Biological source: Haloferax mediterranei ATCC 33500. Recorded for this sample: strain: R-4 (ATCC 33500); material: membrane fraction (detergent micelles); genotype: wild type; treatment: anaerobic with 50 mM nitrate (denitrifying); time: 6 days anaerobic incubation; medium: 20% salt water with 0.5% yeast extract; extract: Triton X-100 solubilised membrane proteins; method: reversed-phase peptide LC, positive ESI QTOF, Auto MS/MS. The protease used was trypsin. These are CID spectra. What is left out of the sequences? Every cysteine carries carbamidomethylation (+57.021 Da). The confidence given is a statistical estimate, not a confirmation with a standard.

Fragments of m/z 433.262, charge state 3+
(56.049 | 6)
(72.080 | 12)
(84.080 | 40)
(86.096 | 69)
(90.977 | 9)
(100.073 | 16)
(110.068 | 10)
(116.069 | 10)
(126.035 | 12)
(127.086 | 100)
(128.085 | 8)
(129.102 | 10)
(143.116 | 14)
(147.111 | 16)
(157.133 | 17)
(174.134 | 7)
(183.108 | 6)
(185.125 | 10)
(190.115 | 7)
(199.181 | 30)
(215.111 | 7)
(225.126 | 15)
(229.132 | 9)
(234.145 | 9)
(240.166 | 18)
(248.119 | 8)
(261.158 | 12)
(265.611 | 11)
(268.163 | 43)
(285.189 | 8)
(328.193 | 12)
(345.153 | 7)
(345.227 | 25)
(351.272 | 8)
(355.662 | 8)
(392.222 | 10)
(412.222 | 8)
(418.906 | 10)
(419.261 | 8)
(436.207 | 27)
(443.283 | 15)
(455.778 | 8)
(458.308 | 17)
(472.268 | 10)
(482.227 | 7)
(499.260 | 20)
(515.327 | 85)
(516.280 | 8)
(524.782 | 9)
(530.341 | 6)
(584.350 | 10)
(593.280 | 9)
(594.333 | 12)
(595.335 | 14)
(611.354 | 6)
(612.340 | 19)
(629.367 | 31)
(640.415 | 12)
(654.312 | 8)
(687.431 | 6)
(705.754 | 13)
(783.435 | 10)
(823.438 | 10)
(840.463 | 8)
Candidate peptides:
#1 RDINLK[Carbamyl]GLLGR (high)
Formula: C55H100N20O16
Calculated monoisotopic mass: 1296.7626 Da
Backbone bonds with an ion: 5 of 10
From protein: AIM24 family protein (HFX_1448, I3R4J6)
Location: 181-191
Neutral mass: 1296.764 Da
Residues the ladder does not order: R1-N4, L9-R11
Fragment assignments: 86.096 is imm L/I; 215.111 is y2-NH3; 328.193 is y3-NH3; 345.227 is y3; 392.222 is b6 2+; 412.222 is b7-NH3 2+; 458.308 is y4; 482.227 is b4-NH3; 499.260 is b4; 515.327 is y5; 584.350 is a5; 594.333 is b5-H2O; 612.340 is b5; 783.435 is b6; 823.438 is b7-NH3; 840.463 is b7